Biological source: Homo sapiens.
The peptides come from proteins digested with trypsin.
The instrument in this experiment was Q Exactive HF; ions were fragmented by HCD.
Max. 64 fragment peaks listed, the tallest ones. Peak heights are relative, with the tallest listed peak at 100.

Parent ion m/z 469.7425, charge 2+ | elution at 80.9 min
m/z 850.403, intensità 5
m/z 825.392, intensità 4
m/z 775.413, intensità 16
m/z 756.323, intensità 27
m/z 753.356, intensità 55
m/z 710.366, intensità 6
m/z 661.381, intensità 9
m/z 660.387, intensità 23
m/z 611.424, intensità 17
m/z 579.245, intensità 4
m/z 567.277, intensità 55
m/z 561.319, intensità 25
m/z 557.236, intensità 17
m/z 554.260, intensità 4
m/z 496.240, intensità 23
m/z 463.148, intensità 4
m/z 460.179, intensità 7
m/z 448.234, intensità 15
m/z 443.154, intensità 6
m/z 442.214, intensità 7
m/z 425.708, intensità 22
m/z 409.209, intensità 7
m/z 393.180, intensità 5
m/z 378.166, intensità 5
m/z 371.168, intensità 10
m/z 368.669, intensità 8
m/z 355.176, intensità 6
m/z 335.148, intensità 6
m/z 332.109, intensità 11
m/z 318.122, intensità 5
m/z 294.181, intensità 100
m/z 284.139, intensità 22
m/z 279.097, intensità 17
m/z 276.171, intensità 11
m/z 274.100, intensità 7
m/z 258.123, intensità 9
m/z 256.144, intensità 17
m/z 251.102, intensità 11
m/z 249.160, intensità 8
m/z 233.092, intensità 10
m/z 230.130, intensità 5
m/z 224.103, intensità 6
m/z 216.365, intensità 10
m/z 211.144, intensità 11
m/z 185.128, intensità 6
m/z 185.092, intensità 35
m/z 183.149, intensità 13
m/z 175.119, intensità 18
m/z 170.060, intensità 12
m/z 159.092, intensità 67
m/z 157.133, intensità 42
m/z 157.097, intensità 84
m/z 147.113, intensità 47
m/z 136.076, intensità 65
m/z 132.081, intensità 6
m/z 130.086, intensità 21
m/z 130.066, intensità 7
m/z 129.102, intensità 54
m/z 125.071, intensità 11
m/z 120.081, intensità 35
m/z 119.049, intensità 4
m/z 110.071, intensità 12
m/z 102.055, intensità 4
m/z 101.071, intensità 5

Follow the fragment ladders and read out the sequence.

Precursor (2+) at m/z 469.7425: neutral mass 937.470 Da.

y ladder, starting at 19.018 for water plus a proton, read from the C-terminus:
y1 175.119: +156.101 = R
y2 335.148: +160.029 = C(+57.02)
y3 448.234: +113.086 = L/I
y4 561.319: +113.085 = L/I
y5 660.387: +99.068 = V
y6 775.413: +115.026 = D
Whole peptide (MH+) minus the last y ion: 163.06 = Y

Reading from the N-terminal end, the b series starts at a proton (1.007):
b2 279.097: +278.090 = a gap that fits D + Y, or F + M, or M + M(+15.99) (order open)
b3 378.166: +99.069 = V

YDVLIC(cam)R matches; calculated mass 937.469 Da. Note that the steps do not separate L from I.

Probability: 0.99
Peak identities:
ion	m/z
imm Y	136.076
y1+	175.119
a2+	251.102
b2+	279.097
y2-NH3+	318.122
y2+	335.148
b3+	378.166
y3+	448.234
y4+	561.319
y5+	660.387
y6+	775.413